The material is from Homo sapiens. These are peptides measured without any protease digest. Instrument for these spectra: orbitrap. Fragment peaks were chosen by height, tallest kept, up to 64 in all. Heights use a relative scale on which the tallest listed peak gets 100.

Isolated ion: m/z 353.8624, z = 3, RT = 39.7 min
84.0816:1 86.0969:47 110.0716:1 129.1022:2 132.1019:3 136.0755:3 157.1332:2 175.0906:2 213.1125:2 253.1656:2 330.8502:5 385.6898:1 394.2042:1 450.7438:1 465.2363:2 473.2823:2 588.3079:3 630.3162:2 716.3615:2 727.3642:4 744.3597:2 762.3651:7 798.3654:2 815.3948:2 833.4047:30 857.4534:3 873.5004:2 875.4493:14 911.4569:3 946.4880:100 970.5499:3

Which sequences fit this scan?
1. IAMRDRNAL (high, 99%)

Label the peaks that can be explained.
86.0969 = Imm-L/I; 132.1019 = y1; 157.1332 = a2; 465.2363 = y8-NH3++; 473.2823 = y4; 588.3079 = y5; 875.4493 = y7; 911.4569 = b8-NH3; 946.4880 = y8